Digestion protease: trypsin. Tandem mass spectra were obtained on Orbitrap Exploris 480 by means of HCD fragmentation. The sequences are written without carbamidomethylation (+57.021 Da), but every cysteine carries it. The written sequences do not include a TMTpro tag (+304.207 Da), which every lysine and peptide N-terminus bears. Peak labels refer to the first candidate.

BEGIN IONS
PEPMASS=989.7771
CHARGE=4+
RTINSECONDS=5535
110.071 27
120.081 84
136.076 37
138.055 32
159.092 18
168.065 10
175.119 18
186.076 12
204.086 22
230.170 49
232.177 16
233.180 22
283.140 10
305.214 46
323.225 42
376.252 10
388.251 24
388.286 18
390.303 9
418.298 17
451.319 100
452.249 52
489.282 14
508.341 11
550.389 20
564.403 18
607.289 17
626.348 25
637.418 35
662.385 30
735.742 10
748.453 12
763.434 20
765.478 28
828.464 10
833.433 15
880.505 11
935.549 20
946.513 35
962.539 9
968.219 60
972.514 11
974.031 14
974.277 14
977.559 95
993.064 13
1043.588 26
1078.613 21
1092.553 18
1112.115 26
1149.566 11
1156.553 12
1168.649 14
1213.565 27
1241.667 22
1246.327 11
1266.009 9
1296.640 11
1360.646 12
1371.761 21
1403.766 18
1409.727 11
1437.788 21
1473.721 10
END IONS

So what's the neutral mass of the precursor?
It comes to 3955.079 Da, via (m/z − 1.00728) × 4.

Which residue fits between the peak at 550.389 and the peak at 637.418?
Gap 87.029: serine (S), residue mass 87.032.

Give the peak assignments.
451.32,y1
550.39,y2
637.42,y3
765.48,y4
880.51,y5
977.56,y6
489.28,y6++
1078.61,y7
1241.67,y8
1437.79,y10
935.55,y11++
993.06,y12++
1043.59,y13++
1112.12,y14++
1168.65,y15++
828.46,y16+++
452.25,b1
662.39,b3
763.43,b4
1156.55,b7
1213.57,b8
1360.65,b9
1473.72,b10
748.45,y4-NH3
1092.55,b7-CH4SO
1149.57,b8-CH4SO
1296.64,b9-CH4SO
1409.73,b10-CH4SO
110.07,imm H
120.08,imm F
136.08,imm Y
305.21,whole tag

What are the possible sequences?
M(ox)PITYDN(deam)GFLFIHTDKPVYTPDQSVK, fairly high, 95%

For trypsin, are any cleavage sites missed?
There are none.

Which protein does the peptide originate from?
Complement C5 (C5, P01031), residues 117 to 142.

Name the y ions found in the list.
y1, y2, y3, y4, y5, y6, y7, y8, y10, y11, y12, y13, y14, y15 and y16.